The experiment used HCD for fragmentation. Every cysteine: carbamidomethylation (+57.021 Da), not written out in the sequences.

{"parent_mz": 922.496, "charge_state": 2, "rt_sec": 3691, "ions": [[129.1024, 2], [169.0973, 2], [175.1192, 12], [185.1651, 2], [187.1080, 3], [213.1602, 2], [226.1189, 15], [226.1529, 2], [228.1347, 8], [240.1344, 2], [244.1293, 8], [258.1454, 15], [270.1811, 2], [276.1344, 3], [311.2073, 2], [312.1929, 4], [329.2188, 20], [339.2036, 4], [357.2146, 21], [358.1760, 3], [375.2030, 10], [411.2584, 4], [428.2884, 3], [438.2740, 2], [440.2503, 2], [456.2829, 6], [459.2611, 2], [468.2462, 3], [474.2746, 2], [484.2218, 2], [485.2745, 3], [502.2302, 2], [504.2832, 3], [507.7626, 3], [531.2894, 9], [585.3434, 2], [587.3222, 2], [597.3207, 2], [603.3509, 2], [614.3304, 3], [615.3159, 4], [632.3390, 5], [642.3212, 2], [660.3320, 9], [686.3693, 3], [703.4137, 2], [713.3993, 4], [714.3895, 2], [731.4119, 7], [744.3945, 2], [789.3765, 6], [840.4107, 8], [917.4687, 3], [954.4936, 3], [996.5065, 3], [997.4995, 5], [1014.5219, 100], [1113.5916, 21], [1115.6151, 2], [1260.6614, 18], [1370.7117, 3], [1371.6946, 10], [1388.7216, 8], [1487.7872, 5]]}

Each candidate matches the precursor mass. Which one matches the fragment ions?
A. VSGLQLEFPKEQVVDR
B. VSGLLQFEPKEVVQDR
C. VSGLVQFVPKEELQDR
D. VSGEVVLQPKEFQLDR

Candidate C: VSGLVQFVPKEELQDR.

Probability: 99%
Peak assignments: b2-H2O+ at 169.0973; y1+ at 175.1192; internal LV-CO at 185.1651; b2+ at 187.1080; internal LV at 213.1602; b3-H2O+ at 226.1189; internal VQ at 228.1347; internal KE-H2O at 240.1344; b3+ at 244.1293; internal KE at 258.1454; internal GLV at 270.1811; internal QF at 276.1344; a4+ at 329.2188; b4-H2O+ at 339.2036; b4+ at 357.2146; internal VQF at 375.2030; a5+ at 428.2884; b5-H2O+ at 438.2740; b5+ at 456.2829; internal VQFV at 474.2746; y8++ at 507.7626; y4+ at 531.2894; internal PKEEL at 597.3207; y5-H2O+ at 642.3212; y5+ at 660.3320; a7+ at 703.4137; b7-H2O+ at 713.3993; b7-NH3+ at 714.3895; b7+ at 731.4119; y12++ at 744.3945; y6+ at 789.3765; y7+ at 917.4687; y8-H2O+ at 996.5065; y8-NH3+ at 997.4995; y8+ at 1014.5219; y9+ at 1113.5916; y10+ at 1260.6614; y11-H2O+ at 1370.7117; y11-NH3+ at 1371.6946; y11+ at 1388.7216; y12+ at 1487.7872